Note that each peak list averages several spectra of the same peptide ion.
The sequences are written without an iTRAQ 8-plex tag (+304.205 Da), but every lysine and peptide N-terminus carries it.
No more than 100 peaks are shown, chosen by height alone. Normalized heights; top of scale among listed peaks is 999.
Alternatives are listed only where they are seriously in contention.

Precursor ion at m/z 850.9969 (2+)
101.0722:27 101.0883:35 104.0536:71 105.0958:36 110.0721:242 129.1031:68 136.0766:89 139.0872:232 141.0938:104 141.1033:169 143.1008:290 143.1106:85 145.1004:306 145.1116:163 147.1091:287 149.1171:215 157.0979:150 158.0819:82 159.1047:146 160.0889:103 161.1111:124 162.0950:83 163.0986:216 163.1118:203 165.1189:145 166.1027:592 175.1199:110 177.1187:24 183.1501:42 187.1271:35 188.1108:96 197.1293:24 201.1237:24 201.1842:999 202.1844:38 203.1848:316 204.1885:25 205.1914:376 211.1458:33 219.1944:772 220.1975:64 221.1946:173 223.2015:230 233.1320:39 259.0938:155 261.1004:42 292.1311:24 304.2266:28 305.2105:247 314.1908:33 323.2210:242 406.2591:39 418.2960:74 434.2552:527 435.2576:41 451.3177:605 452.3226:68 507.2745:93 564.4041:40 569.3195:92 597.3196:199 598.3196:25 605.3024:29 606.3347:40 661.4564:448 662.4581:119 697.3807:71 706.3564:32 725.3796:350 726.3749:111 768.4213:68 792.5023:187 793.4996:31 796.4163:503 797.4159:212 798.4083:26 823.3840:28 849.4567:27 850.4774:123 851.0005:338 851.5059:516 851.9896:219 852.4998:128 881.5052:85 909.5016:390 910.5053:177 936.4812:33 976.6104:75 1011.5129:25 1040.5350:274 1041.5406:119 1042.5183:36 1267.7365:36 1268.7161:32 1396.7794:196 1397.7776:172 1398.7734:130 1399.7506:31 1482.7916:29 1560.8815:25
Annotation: y1 +K 451.3177, y2 +L 564.4041, y3 +P 661.4564, y4 +M 792.5023, y6 +AI 976.6104, y8 +YQ 1267.7365, b1 +E 434.2552, b2 +Y 597.3196, b3 +Q 725.3796, b4 +A 796.4163, b5 +I 909.5016, b6 +M 1040.5350, a1 406.2591, a2 569.3195, a3 697.3807, a4 768.4213, a5 881.5052, parent++ 851.0005, imm Q 101.0722, imm M 104.0536, imm Y 136.0766, intact tag 305.2105, b1 isotope 435.2576, y1 isotope 452.3226, b2 isotope 598.3196, y3 isotope 662.4581, b3 isotope 726.3749, y4 isotope 793.4996, b4 isotope 797.4159, b4 2nd isotope 798.4083, parent++ isotope 851.5059, b5 isotope 910.5053, b6 isotope 1041.5406
Best hit: EYQAIMPLK (prob. 99%)
Mods: only the fixed ones
Theoretical neutral mass: 1699.9792 Da
Share of listed intensity explained: 39%
Bond coverage: 8 of 8
Organism: Escherichia coli
Residues whose order the peaks leave open: none

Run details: Biological source: Escherichia coli. Fragmentation = HCD.